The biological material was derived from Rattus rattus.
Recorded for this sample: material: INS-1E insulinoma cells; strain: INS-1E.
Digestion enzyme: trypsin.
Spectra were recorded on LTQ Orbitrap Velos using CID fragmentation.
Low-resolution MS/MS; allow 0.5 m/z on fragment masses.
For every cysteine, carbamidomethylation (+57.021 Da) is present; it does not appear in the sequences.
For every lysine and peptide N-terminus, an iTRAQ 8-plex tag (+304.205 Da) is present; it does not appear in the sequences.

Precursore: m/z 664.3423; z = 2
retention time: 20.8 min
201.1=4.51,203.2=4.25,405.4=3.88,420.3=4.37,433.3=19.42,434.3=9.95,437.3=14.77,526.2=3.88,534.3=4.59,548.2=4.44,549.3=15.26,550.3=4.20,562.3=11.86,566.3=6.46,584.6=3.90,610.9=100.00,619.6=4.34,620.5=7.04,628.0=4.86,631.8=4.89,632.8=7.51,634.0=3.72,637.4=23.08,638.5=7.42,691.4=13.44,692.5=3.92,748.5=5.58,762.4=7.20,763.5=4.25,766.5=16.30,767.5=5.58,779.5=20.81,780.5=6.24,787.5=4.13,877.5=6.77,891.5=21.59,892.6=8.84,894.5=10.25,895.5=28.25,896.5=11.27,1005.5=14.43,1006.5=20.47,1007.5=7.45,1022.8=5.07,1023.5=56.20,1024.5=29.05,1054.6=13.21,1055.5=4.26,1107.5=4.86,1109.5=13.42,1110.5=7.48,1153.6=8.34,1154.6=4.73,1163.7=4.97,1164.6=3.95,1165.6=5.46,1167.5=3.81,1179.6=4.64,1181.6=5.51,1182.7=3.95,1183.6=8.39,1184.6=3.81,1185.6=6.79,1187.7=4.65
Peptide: QEEAEYVR (prob. 99%)
Modified residues: only the fixed ones
Monoisotopic mass: 1326.6722 Da
Precursor mass error: -1.7 ppm
Intensity explained: 40%
Backbone bonds with an ion: 7 of 7
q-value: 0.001
Fragment annotation: 405.4 = a1 | 420.3 = y3-NH3 | 433.3 = b1 | 437.3 = y3 | 534.3 = a2 | 549.3 = y4-NH3 | 550.3 = y4-NH3 M+1 | 562.3 = b2 | 566.3 = y4 | 637.4 = y5 | 638.5 = y5 M+1 | 691.4 = b3 | 692.5 = b3 M+1 | 748.5 = y6-H2O | 762.4 = b4 | 763.5 = b4 M+1 | 766.5 = y6 | 767.5 = y6 M+1 | 877.5 = y7-H2O | 891.5 = b5 | 892.6 = b5 M+1 | 895.5 = y7 | 896.5 = y7 M+1 | 1054.6 = b6 | 1055.5 = b6 M+1 | 1153.6 = b7 | 1154.6 = b7 M+1